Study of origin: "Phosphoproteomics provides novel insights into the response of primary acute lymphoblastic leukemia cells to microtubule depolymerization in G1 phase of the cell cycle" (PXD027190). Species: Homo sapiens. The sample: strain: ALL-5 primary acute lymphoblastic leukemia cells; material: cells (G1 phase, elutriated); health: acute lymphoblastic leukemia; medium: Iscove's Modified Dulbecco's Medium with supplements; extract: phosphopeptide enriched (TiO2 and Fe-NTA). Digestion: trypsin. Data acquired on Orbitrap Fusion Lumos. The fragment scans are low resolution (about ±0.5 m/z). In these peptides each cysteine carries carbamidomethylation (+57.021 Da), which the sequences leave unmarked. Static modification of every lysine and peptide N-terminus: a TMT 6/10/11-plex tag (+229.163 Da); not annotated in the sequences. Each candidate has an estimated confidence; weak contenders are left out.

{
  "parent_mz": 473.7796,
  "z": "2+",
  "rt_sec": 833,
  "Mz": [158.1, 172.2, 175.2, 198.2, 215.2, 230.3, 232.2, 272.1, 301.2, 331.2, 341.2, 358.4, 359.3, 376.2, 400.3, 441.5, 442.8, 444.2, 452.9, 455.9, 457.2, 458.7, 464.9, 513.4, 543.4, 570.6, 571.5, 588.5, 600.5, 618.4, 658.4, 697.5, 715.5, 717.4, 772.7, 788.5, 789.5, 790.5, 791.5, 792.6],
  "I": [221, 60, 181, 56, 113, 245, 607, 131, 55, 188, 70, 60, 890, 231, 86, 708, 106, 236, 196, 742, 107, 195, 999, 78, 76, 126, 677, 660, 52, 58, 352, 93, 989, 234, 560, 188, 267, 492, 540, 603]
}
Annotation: [(175.2, "y1 +R"), (232.2, "y2 +G"), (376.2, "y4 +SG"), (588.5, "y6 +LV"), (359.3, "b1 +E"), (571.5, "b3 +LV"), (658.4, "b4 +S"), (715.5, "b5 +G"), (158.1, "y1-NH3"), (215.2, "y2-NH3"), (272.1, "y3-NH3"), (697.5, "b5-H2O"), (331.2, "a1"), (543.4, "a3"), (464.9, "precursor-H2O^2")]
Rank 1: ELVSGGR
Confidence: probable, 95%
Modifications: only the fixed ones; Formula: C37[13C]4H72N11[15N]O13; Precursor mass error: +0.0 ppm; Intensity explained: 51%; Cleavages seen: 5 of 6; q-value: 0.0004; Protein match: DNA replication licensing factor MCM7 (MCM7, P33993); Position in protein: 667-673; Species: Homo sapiens; Precursor neutral mass: 945.545 Da; Order not fixed by the main ion series: L2-V3